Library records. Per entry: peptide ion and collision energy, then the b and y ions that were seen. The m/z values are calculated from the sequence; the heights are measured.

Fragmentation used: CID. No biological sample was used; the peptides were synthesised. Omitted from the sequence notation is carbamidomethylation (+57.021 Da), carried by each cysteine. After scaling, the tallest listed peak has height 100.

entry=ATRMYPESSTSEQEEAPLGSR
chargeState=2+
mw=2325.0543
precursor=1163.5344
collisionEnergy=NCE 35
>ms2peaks
329.193 <2> [b3+]
432.257 <4> [y4+]
460.234 <6> [b4+]
529.309 <26> [y5+]
562.756 <3> [b10++]
600.346 <100> [y6+]
601.786 <25> [y11++]
606.272 <7> [b11++]
623.297 <19> [b5+]
652.310 <1> [y12++]
670.793 <2> [b12++]
720.350 <5> [b6+]
729.389 <43> [y7+]
739.342 <2> [y14++]
799.344 <2> [b14++]
849.392 <84> [b7+]
852.390 <5> [y16++]
858.432 <8> [y8+]
899.383 <2> [b16++]
933.921 <4> [y17++]
936.424 <8> [b8+]
986.490 <48> [y9+]
1004.452 <1> [b18++]
1023.456 <5> [b9+]
1032.963 <2> [b19++]
1076.479 <1> [b20++]
1115.533 <18> [y10+]
1124.504 <24> [b10+]
1128.016 <7> [y20++]
1202.565 <20> [y11+]
1211.536 <4> [b11+]
1303.612 <13> [y12+]
1340.579 <53> [b12+]
1390.645 <21> [y13+]
1468.637 <8> [b13+]
1477.677 <92> [y14+]
1597.680 <26> [b14+]
1606.719 <4> [y15+]
1703.772 <56> [y16+]
1726.722 <75> [b15+]
1797.760 <33> [b16+]
1866.835 <8> [y17+]
1997.876 <10> [y18+]
//

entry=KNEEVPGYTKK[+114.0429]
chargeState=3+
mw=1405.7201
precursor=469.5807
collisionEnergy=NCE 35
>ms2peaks
327.184 <3> [y4++]
349.179 <1> [b6++]
377.690 <1> [b7++]
389.251 <1> [y2+]
404.222 <100> [y6++]
453.756 <1> [y7++]
459.222 <2> [b8++]
490.298 <7> [y3+]
501.230 <6> [b4+]
509.746 <1> [b9++]
582.798 <3> [y9++]
600.299 <39> [b5+]
639.820 <2> [y10++]
653.362 <4> [y4+]
710.383 <6> [y5+]
754.373 <3> [b7+]
807.436 <5> [y6+]
//

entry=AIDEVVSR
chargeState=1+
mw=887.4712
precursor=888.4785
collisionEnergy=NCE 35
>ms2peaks
300.155 <2> [b3+]
361.219 <1> [y3+]
429.198 <5> [b4+]
460.288 <22> [y4+]
528.266 <8> [b5+]
589.330 <100> [y5+]
627.335 <3> [b6+]
704.357 <5> [y6+]
714.367 <1> [b7+]
817.441 <1> [y7+]
//

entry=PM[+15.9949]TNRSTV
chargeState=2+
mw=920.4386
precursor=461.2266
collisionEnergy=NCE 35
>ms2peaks
219.134 <6> [y2+]
245.095 <40> [b2+]
306.166 <1> [y3+]
308.647 <2> [b5++]
346.143 <6> [b3+]
352.163 <11> [b6++]
402.687 <69> [b7++]
412.700 <2> [y7++]
576.310 <12> [y5+]
616.287 <6> [b5+]
677.358 <100> [y6+]
703.319 <6> [b6+]
804.367 <7> [b7+]
824.393 <17> [y7+]
//

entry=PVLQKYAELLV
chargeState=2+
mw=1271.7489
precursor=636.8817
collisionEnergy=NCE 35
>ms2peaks
197.128 <4> [b2+]
231.170 <6> [y2+]
310.213 <5> [b3+]
344.254 <2> [y3+]
438.271 <9> [b4+]
465.258 <4> [b8++]
473.297 <2> [y4+]
521.800 <46> [b9++]
538.821 <2> [y9++]
544.334 <1> [y5+]
566.366 <7> [b5+]
578.342 <100> [b10++]
707.397 <1> [y6+]
729.429 <3> [b6+]
800.466 <7> [b7+]
835.492 <4> [y7+]
929.509 <9> [b8+]
963.551 <4> [y8+]
1042.593 <22> [b9+]
1076.635 <11> [y9+]
1155.677 <2> [b10+]
//

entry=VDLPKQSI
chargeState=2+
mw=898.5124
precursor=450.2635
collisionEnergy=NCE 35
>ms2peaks
132.102 <3> [y1+]
215.103 <22> [b2+]
219.134 <7> [y2+]
328.187 <39> [b3+]
343.216 <35> [y6++]
347.193 <1> [y3+]
384.716 <8> [b7++]
425.239 <2> [b4+]
475.287 <3> [y4+]
553.334 <3> [b5+]
572.340 <100> [y5+]
681.393 <8> [b6+]
685.424 <40> [y6+]
768.425 <16> [b7+]
800.451 <5> [y7+]
//

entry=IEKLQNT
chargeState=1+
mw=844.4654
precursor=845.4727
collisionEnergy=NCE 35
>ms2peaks
362.167 <6> [y3+]
371.229 <20> [b3+]
475.251 <11> [y4+]
484.313 <75> [b4+]
603.346 <79> [y5+]
612.372 <77> [b5+]
726.414 <100> [b6+]
732.389 <8> [y6+]
//

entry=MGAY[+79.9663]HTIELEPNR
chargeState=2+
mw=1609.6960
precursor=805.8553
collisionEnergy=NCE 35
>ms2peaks
260.106 <4> [b3+]
386.215 <77> [y3+]
503.136 <16> [b4+]
515.257 <45> [y4+]
554.791 <3> [y9++]
613.252 <2> [b10++]
628.341 <47> [y5+]
640.195 <51> [b5+]
661.778 <2> [b11++]
676.306 <16> [y10++]
711.824 <13> [y11++]
718.799 <1> [b12++]
740.335 <25> [y12++]
741.243 <38> [b6+]
757.384 <100> [y6+]
854.327 <34> [b7+]
870.468 <39> [y7+]
971.516 <55> [y8+]
983.369 <39> [b8+]
1096.453 <47> [b9+]
1108.575 <39> [y9+]
1225.496 <86> [b10+]
1322.549 <1> [b11+]
1351.604 <2> [y10+]
1436.592 <6> [b12+]
1479.663 <2> [y12+]
//

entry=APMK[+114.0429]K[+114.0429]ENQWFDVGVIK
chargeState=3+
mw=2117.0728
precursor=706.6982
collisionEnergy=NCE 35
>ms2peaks
258.181 <2> [y5++]
260.197 <8> [y2+]
300.138 <5> [b3+]
359.265 <3> [y3+]
389.229 <3> [y7++]
392.710 <2> [b5++]
416.287 <13> [y4+]
457.232 <8> [b6++]
482.269 <7> [y8++]
514.253 <14> [b7++]
515.355 <41> [y5+]
542.276 <18> [b4+]
546.298 <6> [y9++]
578.282 <47> [b8++]
603.319 <10> [y10++]
630.382 <35> [y6+]
667.841 <7> [y11++]
671.322 <49> [b9++]
744.856 <11> [b10++]
777.451 <100> [y7+]
784.413 <11> [b5+]
788.910 <17> [y12++]
802.370 <15> [b11++]
851.904 <8> [b12++]
880.415 <9> [b13++]
909.979 <13> [y13++]
913.456 <21> [b6+]
929.949 <23> [b14++]
963.530 <76> [y8+]
975.499 <21> [y14++]
986.491 <17> [b15++]
1024.025 <4> [y15++]
1027.499 <11> [b7+]
1091.588 <6> [y9+]
1155.557 <5> [b8+]
1205.631 <2> [y10+]
//

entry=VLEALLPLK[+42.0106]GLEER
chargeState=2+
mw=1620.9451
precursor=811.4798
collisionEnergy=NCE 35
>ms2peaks
304.162 <2> [y2+]
342.202 <2> [b3+]
413.239 <4> [b4+]
433.204 <6> [y3+]
492.280 <2> [y8++]
510.329 <3> [b9++]
526.324 <19> [b5+]
546.288 <2> [y4+]
548.822 <1> [y9++]
603.310 <14> [y5+]
639.408 <48> [b6+]
640.882 <8> [y11++]
705.404 <3> [y12++]
724.424 <1> [b13++]
736.460 <4> [b7+]
773.415 <6> [y6+]
849.544 <2> [b8+]
886.499 <1> [y7+]
983.552 <100> [y8+]
1019.650 <11> [b9+]
1076.671 <3> [b10+]
1096.636 <24> [y9+]
1189.755 <4> [b11+]
1209.720 <4> [y10+]
1280.757 <4> [y11+]
1318.798 <2> [b12+]
1447.841 <2> [b13+]
//

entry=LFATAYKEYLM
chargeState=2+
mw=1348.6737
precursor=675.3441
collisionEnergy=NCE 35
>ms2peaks
261.160 <16> [b2+]
263.142 <20> [y2+]
332.197 <10> [b3+]
342.175 <1> [y5++]
398.224 <2> [b7++]
426.206 <4> [y3+]
433.245 <12> [b4+]
459.225 <4> [y7++]
462.745 <4> [b8++]
504.282 <24> [b5+]
509.749 <3> [y8++]
544.277 <36> [b9++]
545.268 <7> [y9++]
555.248 <9> [y4+]
600.819 <55> [b10++]
618.802 <18> [y10++]
667.345 <15> [b6+]
683.343 <18> [y5+]
795.440 <8> [b7+]
846.407 <78> [y6+]
917.444 <32> [y7+]
924.483 <16> [b8+]
1018.491 <33> [y8+]
1087.546 <83> [b9+]
1089.529 <51> [y9+]
1200.630 <100> [b10+]
1236.597 <1> [y10+]
//

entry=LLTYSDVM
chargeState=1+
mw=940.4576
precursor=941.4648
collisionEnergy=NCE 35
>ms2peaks
491.286 <3> [b4+]
578.318 <6> [b5+]
614.249 <9> [y5+]
693.345 <28> [b6+]
715.297 <15> [y6+]
792.414 <100> [b7+]
828.381 <8> [y7+]
//